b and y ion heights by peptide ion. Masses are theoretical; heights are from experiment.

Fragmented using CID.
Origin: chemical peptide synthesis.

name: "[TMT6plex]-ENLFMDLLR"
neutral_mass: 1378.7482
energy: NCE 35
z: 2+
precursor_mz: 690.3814
data:
  288.203: 100  # y2
  359.213: 1000  # b1
  401.287: 6899  # y3
  473.256: 1000  # b2
  516.314: 400  # y4
  586.340: 1600  # b3
  647.354: 1000  # y5
  733.408: 1899  # b4
  794.423: 1100  # y6
  864.449: 900  # b5
  907.507: 900  # y7
  979.476: 9999  # b6
  1021.550: 1600  # y8
  1092.560: 2099  # b7
  1205.644: 1500  # b8

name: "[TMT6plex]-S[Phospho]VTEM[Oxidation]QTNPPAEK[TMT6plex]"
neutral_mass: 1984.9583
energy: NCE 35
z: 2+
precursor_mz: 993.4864
data:
  376.276: 900  # y1
  397.169: 200  # b1
  505.318: 400  # y2
  576.355: 300  # y3
  673.408: 900  # y4
  726.327: 400  # b4
  770.461: 9999  # y5
  873.363: 300  # b5
  884.504: 1200  # y6
  985.552: 200  # y7
  1001.421: 100  # b6
  1102.469: 100  # b7
  1113.610: 400  # y8
  1216.512: 2900  # b8
  1260.646: 600  # y9
  1313.565: 200  # b9
  1389.688: 300  # y10
  1481.654: 100  # b11
  1490.736: 400  # y11
  1589.804: 200  # y12
  1610.697: 300  # b12

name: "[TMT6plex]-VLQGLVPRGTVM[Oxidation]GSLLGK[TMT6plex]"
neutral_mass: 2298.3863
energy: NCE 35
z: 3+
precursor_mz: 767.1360
data:
  329.239: 100  # b1
  433.297: 100  # y2
  546.381: 200  # y3
  730.926: 300  # y12++
  740.487: 600  # b5
  746.497: 9999  # y5
  748.945: 100  # b12++
  839.555: 200  # b6
  865.513: 200  # y15++
  929.543: 200  # y16++
  986.085: 300  # y17++

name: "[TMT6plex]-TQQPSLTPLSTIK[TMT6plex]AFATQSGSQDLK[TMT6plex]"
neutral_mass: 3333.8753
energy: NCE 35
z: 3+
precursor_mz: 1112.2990
data:
  331.218: 200  # b1
  376.276: 1000  # y1
  459.276: 600  # b2
  489.360: 2900  # y2
  546.298: 100  # y8++
  587.335: 3200  # b3
  604.387: 400  # y3
  705.875: 100  # y11++
  732.445: 500  # y4
  741.393: 200  # y12++
  771.420: 300  # b5
  819.477: 600  # y5
  876.499: 1200  # y6
  884.504: 1000  # b6
  920.022: 1100  # y13++
  927.559: 2099  # b13++
  963.077: 1700  # b14++
  963.531: 2900  # y7
  976.565: 700  # y14++
  985.552: 1600  # b7
  1027.088: 800  # y15++
  1036.611: 2900  # b15++
  1070.604: 1700  # y16++
  1072.130: 4199  # b16++
  1091.589: 9999  # y8
  1122.654: 600  # b17++
  1127.146: 100  # y17++
  1175.673: 3000  # y18++
  1186.683: 2199  # b18++
  1192.637: 1200  # y9
  1195.688: 600  # b9
  1226.197: 1100  # y19++
  1230.199: 1100  # b19++
  1258.710: 700  # b20++
  1263.674: 1200  # y10
  1282.720: 700  # b10
  1302.226: 600  # b21++
  1326.255: 500  # y21++
  1366.255: 1700  # b22++
  1374.781: 8300  # y22++
  1383.768: 900  # b11
  1410.743: 1500  # y11
  1423.769: 9599  # b23++
  1438.810: 500  # y23++
  1480.311: 1200  # b24++
  1481.780: 1600  # y12
  1496.852: 900  # b12
  1502.840: 800  # y24++
  1839.038: 700  # y13
  1854.110: 200  # b13
  1925.147: 200  # b14
  1952.122: 200  # y14

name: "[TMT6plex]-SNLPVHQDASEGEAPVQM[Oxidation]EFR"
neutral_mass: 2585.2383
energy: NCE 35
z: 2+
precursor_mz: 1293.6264
data:
  431.245: 1666  # b2
  544.329: 3332  # b3
  740.450: 3332  # b5
  877.509: 3332  # b6
  922.445: 1666  # y7
  923.905: 833  # y16++
  930.968: 1666  # b16++
  993.482: 2500  # y8
  994.997: 833  # b17++
  1005.568: 2500  # b7
  1120.595: 9999  # b8
  1179.546: 3332  # y10
  1191.632: 1666  # b9
  1407.707: 2500  # b11
  1466.658: 5000  # y13
  1581.685: 833  # y14
  1593.771: 3332  # b13
  1664.808: 3332  # b14
  1846.802: 833  # y16

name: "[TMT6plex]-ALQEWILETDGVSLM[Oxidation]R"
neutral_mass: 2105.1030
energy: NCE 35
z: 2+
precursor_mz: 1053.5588
data:
  542.350: 1000  # b3
  671.393: 1999  # b4
  678.360: 5000  # y6
  857.472: 1999  # b5
  894.435: 1000  # y8
  970.556: 3000  # b6
  1023.478: 3000  # y9
  1083.640: 1999  # b7
  1136.562: 1999  # y10
  1212.683: 3000  # b8
  1428.757: 9999  # b10
  1435.725: 1000  # y12
  1584.847: 1000  # b12

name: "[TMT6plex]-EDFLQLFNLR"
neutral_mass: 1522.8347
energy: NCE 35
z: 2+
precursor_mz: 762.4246
data:
  288.203: 300  # y2
  331.703: 700  # y5++
  359.213: 1700  # b1
  402.246: 1000  # y3
  474.240: 9599  # b2
  549.314: 1200  # y4
  621.308: 2600  # b3
  662.398: 1500  # y5
  734.392: 4499  # b4
  790.457: 1500  # y6
  862.451: 5000  # b5
  903.541: 1700  # y7
  975.535: 3501  # b6
  1050.609: 9999  # y8
  1122.603: 1899  # b7
  1165.636: 2700  # y9
  1236.646: 1800  # b8
  1349.730: 1500  # b9

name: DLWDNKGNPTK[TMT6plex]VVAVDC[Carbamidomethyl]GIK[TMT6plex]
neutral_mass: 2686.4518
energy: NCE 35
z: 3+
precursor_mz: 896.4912
data:
  376.276: 3501  # y1
  415.198: 1000  # b3
  472.217: 900  # b8++
  489.360: 300  # y2
  530.225: 200  # b4
  545.810: 500  # y8++
  546.381: 5097  # y3
  595.344: 200  # y9++
  644.267: 300  # b5
  706.412: 200  # y4
  749.896: 200  # b11++
  772.362: 900  # b6
  773.973: 9999  # y10++
  799.430: 200  # b12++
  821.439: 700  # y5
  824.497: 400  # y11++
  829.384: 3200  # b7
  848.965: 400  # b13++
  873.023: 1100  # y12++
  884.483: 1800  # b14++
  920.507: 100  # y6
  943.427: 2700  # b8
  958.556: 3401  # y14++
  991.544: 200  # y7
  1071.546: 4399  # b17++
  1079.625: 400  # y16++
  1090.613: 200  # y8
  1100.057: 200  # b18++
  1141.527: 100  # b10
  1156.599: 4799  # b19++
  1230.178: 600  # y18++
  1745.040: 500  # y12
  1859.083: 200  # y13
  1916.104: 100  # y14

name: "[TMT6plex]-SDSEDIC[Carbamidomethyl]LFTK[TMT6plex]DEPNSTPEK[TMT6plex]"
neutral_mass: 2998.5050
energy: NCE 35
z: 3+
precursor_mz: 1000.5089
data:
  376.276: 7172  # y1
  432.229: 1739  # b2
  452.750: 217  # y6++
  501.277: 435  # y7++
  505.318: 870  # y2
  602.371: 4348  # y3
  623.312: 217  # y9++
  648.304: 652  # b4
  703.419: 1087  # y4
  763.331: 3696  # b5
  790.451: 1087  # y5
  801.941: 1739  # y10++
  852.464: 1305  # y11++
  876.415: 1522  # b6
  877.955: 2391  # b11++
  925.999: 3044  # y12++
  935.469: 9999  # b12++
  982.541: 9779  # y13++
  1036.445: 435  # b7
  1062.556: 2174  # y14++
  1105.538: 1522  # b15++
  1119.098: 3696  # y15++
  1130.589: 2174  # y8
  1149.530: 870  # b8
  1176.611: 1305  # y16++
  1199.578: 870  # b17++
  1245.616: 870  # y9
  1284.649: 3261  # y18++
  1296.598: 435  # b9
  1312.625: 1305  # b19++
  1397.646: 652  # b10

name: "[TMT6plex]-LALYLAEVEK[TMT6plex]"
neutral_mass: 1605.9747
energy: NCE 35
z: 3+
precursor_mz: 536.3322
data:
  188.642: 100  # y1++
  253.163: 200  # y2++
  302.697: 900  # y3++
  343.254: 300  # b1
  367.218: 500  # y4++
  376.276: 5800  # y1
  414.291: 500  # b2
  459.279: 1000  # y6++
  505.318: 9999  # y2
  604.387: 1899  # y3
  632.871: 400  # y9++
  690.439: 700  # b4
  733.429: 700  # y4
  803.523: 1500  # b5
  804.466: 700  # y5
  874.560: 700  # b6
  917.551: 100  # y6
  1003.603: 1500  # b7

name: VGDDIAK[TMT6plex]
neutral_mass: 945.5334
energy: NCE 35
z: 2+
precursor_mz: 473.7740
data:
  272.124: 484  # b3
  376.276: 3547  # y1
  387.151: 1612  # b4
  395.729: 484  # y5++
  424.240: 323  # y6++
  447.313: 9999  # y2
  500.235: 2580  # b5
  560.397: 1290  # y3
  571.272: 968  # b6
  675.424: 484  # y4
  790.451: 323  # y5

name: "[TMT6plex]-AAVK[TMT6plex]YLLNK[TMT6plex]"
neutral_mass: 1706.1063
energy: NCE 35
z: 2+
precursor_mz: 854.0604
data:
  301.207: 2300  # b1
  358.747: 200  # y4++
  372.244: 3501  # b2
  376.276: 4599  # y1
  414.789: 600  # b4++
  471.313: 3200  # b3
  490.319: 7201  # y2
  496.321: 700  # b5++
  552.863: 1999  # b6++
  603.403: 8300  # y3
  609.405: 1700  # b7++
  618.908: 3200  # y6++
  666.426: 2900  # b8++
  668.442: 3701  # y7++
  703.960: 9999  # y8++
  716.487: 5400  # y4
  828.571: 8700  # b4
  879.550: 8598  # y5
  991.634: 6899  # b5
  1104.718: 7900  # b6
  1217.802: 7900  # b7
  1236.808: 6298  # y6
  1331.845: 6498  # b8
  1335.876: 2800  # y7
  1406.914: 4499  # y8

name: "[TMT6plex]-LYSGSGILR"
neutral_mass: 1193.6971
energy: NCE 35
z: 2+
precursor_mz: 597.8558
data:
  175.119: 1000  # y1
  229.658: 200  # y4++
  288.203: 300  # y2
  343.254: 4099  # b1
  401.287: 200  # y3
  458.309: 300  # y4
  506.318: 1999  # b2
  545.341: 300  # y5
  593.350: 200  # b3
  602.362: 300  # y6
  650.371: 400  # b4
  689.394: 2800  # y7
  737.403: 900  # b5
  794.425: 4399  # b6
  852.457: 9999  # y8
  907.509: 7001  # b7
  1020.593: 4099  # b8

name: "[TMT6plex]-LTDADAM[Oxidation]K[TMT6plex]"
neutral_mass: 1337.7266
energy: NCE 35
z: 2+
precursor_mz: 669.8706
data:
  343.254: 1500  # b1
  376.276: 1899  # y1
  444.302: 800  # b2
  523.311: 300  # y2
  559.329: 9501  # b3
  594.348: 6201  # y3
  630.366: 800  # b4
  709.375: 700  # y4
  745.393: 9999  # b5
  780.412: 6098  # y5
  816.430: 900  # b6
  895.439: 500  # y6
  963.465: 800  # b7
  996.487: 1800  # y7